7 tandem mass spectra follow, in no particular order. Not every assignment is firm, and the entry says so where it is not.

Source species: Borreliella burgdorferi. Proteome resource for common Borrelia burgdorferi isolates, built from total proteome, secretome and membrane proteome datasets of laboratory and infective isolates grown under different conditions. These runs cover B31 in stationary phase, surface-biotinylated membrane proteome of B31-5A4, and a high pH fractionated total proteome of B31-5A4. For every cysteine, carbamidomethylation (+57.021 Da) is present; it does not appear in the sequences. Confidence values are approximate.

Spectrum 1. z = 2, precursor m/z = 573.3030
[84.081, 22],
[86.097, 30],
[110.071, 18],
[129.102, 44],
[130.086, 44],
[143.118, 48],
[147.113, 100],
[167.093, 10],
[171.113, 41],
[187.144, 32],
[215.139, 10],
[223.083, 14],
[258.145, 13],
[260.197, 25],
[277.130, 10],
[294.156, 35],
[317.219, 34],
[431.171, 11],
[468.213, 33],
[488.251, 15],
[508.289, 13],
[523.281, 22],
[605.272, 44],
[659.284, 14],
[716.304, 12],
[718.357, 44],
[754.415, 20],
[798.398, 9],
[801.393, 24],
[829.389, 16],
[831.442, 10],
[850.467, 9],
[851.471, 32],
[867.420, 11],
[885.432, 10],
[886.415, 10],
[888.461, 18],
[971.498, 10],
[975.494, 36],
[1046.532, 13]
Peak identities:
m/z 147.113: y1+
m/z 317.219: y3+
m/z 888.461: y7+
m/z 975.494: y8+
m/z 488.251: y8++
m/z 171.113: b1+
m/z 258.145: b2+
m/z 829.389: b6+
m/z 129.102: y1-H2O+
m/z 130.086: y1-NH3+
m/z 143.118: a1+
m/z 801.393: a6+
m/z 84.081: imm K-NH3
m/z 86.097: imm L/I
First choice: (ac)-KSY(ph)KISLGK (confidence 90%); alternatively (ac)-KSY(ph)KISGLK (confidence 5%)
These differ by one swap of neighbours.
Calculated monoisotopic mass: 1144.5893 Da | Mass error: +1.8 ppm | Bond coverage: 4 of 8

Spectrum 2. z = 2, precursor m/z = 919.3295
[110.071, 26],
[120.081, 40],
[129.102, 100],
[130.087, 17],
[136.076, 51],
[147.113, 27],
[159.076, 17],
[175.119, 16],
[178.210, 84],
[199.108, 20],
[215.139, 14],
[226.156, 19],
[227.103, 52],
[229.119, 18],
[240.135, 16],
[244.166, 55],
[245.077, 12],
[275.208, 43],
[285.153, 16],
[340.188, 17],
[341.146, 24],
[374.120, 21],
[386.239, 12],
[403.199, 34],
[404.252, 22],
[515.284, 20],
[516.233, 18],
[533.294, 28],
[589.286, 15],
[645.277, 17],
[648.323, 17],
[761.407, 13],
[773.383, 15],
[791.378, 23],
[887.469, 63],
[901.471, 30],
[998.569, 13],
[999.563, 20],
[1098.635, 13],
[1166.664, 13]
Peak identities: no assignments
First choice: unassigned

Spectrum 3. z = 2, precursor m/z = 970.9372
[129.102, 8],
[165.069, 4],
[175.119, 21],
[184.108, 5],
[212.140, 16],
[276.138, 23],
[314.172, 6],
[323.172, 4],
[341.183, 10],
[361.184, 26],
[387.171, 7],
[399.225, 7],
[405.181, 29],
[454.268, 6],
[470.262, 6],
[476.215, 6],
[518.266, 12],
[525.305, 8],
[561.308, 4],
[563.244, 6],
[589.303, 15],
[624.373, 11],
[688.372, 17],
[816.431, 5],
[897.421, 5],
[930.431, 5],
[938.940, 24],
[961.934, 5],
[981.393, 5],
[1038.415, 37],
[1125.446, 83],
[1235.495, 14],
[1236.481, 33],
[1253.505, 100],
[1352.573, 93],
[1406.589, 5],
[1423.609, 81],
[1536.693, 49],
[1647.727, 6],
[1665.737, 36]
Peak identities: no assignments
First choice: unassigned

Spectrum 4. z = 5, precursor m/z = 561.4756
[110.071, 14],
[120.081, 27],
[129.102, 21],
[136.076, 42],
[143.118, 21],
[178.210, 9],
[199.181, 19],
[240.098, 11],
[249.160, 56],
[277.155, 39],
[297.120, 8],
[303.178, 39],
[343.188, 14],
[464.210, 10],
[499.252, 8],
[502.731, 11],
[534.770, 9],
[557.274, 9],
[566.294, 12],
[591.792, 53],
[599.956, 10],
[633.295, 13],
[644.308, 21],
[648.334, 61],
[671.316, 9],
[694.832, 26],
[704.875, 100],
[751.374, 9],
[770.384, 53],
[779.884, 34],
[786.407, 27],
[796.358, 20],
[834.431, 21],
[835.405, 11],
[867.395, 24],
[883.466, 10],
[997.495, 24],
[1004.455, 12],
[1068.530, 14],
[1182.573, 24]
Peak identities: no assignments
First choice: unknown

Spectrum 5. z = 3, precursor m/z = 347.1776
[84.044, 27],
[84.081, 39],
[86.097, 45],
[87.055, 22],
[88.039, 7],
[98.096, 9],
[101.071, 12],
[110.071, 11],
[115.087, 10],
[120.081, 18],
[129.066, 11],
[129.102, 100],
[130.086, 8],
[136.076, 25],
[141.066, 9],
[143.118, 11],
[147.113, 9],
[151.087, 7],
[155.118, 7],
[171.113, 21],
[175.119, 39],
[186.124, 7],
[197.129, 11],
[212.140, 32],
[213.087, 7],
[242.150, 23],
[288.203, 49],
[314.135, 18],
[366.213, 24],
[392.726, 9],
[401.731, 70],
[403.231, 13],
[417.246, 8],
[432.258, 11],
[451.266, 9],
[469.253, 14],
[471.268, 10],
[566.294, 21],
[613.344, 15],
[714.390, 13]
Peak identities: no assignments
First choice: unknown

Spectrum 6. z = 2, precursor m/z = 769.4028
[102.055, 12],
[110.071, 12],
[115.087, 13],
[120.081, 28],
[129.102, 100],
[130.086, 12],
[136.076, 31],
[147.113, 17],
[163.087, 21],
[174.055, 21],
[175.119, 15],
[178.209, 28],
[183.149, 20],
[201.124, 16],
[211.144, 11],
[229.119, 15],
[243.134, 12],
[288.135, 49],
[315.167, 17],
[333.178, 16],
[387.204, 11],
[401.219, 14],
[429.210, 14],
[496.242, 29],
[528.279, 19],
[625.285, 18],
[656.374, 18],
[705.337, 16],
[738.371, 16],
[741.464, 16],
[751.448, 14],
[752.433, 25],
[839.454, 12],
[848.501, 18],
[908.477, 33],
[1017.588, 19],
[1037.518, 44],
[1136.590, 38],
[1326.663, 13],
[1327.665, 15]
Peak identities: no assignments
First choice: no confident match

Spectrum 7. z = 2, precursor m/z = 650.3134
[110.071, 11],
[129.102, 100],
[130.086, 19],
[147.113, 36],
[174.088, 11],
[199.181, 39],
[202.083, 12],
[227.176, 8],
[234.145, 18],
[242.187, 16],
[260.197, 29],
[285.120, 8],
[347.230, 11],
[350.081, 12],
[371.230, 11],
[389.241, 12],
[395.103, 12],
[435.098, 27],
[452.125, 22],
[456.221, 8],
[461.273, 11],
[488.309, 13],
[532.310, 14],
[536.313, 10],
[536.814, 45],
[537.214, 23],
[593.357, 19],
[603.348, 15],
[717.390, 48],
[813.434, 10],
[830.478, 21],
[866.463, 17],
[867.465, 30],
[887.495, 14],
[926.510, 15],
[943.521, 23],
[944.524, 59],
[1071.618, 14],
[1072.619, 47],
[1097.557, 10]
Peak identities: no assignments
First choice: unknown